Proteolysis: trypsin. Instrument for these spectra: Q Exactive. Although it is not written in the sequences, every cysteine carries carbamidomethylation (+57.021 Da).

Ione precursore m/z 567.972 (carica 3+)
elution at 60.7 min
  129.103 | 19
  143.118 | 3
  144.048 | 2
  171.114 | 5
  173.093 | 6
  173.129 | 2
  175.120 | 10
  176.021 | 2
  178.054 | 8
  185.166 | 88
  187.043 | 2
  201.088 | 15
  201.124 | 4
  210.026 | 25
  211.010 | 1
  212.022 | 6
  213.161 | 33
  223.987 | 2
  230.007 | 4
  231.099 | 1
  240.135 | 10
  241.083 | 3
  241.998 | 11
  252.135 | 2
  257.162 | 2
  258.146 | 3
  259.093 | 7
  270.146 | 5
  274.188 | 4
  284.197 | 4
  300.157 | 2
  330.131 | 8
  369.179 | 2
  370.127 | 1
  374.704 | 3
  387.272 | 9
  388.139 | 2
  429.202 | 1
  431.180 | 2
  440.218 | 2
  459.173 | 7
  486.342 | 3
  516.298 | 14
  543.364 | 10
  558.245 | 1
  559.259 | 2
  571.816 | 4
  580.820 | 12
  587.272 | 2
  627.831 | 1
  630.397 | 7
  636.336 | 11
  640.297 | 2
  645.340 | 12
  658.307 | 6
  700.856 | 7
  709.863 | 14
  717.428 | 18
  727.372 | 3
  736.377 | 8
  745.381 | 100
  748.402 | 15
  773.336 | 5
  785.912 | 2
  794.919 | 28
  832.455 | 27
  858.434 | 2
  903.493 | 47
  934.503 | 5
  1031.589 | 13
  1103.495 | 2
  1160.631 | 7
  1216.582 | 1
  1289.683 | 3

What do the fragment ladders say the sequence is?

The neutral mass calculated from the precursor m/z 567.972 and charge 3+ is 1700.894 Da.

From the C-terminus, the y series, with water plus one proton (19.018) as its origin:
y1 175.120: +156.102 = R
y2 274.188: +99.068 = V
y3 387.272: +113.084 = L/I
y4 486.342: +99.070 = V
y5 543.364: +57.022 = G
y6 630.397: +87.033 = S
y7 717.428: +87.031 = S
y8 832.455: +115.027 = D
y9 903.493: +71.038 = A
y10 1031.589: +128.096 = K
y11 1160.631: +129.042 = E
y12 1289.683: +129.052 = E
Difference between MH+ and the last y ion: 412.22 = a gap, left open

Take a proton (1.007) as the start and read the b series from the N-terminus:
b2 213.161: +212.154 = maybe L/I + V; order not shown
b3 284.197: +71.036 = A
b 1216.582: +932.385 = a gap, left open

b 284.197 plus y 1289.683 differs from the neutral mass plus two protons by 129.03 = E

These steps get as far as [212.154]AEEEKADSSGVLVR, leaving the gaps open. I and L are not distinguished.

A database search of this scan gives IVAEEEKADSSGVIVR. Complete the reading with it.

Gap 212.154 -> IV (212.152)
The whole peptide comes to 1700.894 Da, against 1700.894 measured.

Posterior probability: 0.99
Peak identities: 143.118 = VA-CO internal, 171.114 = VA internal, 173.093 = AE-CO internal, 175.120 = y1, 185.166 = a2, 201.088 = AE internal, 213.161 = b2, 231.099 = EE-CO internal, 240.135 = EK-H2O internal, 241.083 = EE-H2O internal, 257.162 = y2-NH3, 258.146 = EK internal, 259.093 = EE internal, 274.188 = y2, 284.197 = b3, 300.157 = VAE internal, 330.131 = AEE internal, 370.127 = EEE-H2O internal, 387.272 = y3, 388.139 = EEE internal, 429.202 = VAEE internal, 459.173 = AEEE internal, 486.342 = y4, 516.298 = y10++, 543.364 = y5, 571.816 = y11-H2O++, 580.820 = y11++, 630.397 = y6, 636.336 = y12-H2O++, 645.340 = y12++, 700.856 = y13-H2O++, 709.863 = y13++, 717.428 = y7, 736.377 = y14-H2O++, 745.381 = y14++, 785.912 = y15-H2O++, 794.919 = y15++, 832.455 = y8, 903.493 = y9, 1031.589 = y10, 1160.631 = y11, 1216.582 = b12, 1289.683 = y12